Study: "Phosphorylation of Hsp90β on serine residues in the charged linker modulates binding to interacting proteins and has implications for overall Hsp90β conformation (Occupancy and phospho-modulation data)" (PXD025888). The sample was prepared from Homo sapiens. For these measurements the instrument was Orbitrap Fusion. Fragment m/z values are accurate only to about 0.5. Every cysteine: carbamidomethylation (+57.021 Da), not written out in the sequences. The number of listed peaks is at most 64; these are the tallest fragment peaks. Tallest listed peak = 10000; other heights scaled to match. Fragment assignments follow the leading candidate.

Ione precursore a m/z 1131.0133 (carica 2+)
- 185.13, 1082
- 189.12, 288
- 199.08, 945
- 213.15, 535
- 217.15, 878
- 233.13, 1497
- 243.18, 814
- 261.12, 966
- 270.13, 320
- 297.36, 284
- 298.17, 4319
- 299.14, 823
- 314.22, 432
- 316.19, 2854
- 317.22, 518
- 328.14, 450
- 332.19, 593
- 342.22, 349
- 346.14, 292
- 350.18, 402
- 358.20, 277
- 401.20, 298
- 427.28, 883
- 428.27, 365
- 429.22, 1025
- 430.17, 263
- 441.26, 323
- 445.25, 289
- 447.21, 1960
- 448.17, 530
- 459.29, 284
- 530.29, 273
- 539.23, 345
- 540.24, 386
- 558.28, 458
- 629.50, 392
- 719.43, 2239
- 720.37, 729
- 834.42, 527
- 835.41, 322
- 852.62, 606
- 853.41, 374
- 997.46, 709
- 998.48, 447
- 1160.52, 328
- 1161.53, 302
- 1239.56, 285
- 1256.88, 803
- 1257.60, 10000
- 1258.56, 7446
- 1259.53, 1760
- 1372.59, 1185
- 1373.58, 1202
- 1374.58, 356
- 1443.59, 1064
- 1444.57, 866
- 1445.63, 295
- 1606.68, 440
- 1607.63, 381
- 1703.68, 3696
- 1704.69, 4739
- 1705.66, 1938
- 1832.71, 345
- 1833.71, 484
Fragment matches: 185.13 (y1), 314.22 (y2), 427.28 (y3), 719.43 (y5), 834.42 (y6), 997.46 (y7), 1160.52 (y8), 1257.60 (y9), 629.50 (y9^2+), 1372.59 (y10), 1443.59 (y11), 1606.68 (y12), 1703.68 (y13), 852.62 (y13^2+), 1832.71 (y14), 217.15 (b2), 316.19 (b3), 429.22 (b4), 558.28 (b5), 539.23 (y4-NH3), 1239.56 (y9-H2O), 199.08 (b2-H2O), 298.17 (b3-H2O), 540.24 (b5-H2O), 189.12 (a2), 401.20 (a4), 530.29 (a5), 430.17 (b4 iso1), 720.37 (y5 iso1), 835.41 (y6 iso1), 998.48 (y7 iso1), 1161.53 (y8 iso1), 1258.56 (y9 iso1), 1373.58 (y10 iso1), 1444.57 (y11 iso1), 1607.63 (y12 iso1), 1704.69 (y13 iso1), 1833.71 (y14 iso1)
Candidate: DTVLEPYADPYYDYEIER[Label:13C(6)15N(4)] (prob. 99%)
Calculated mass: 2260.0087 Da
Precursor mass error: +1.5 ppm
Observed mass: 2260.012 Da
Order not shown by the fragments: D1-T2, Y14-E15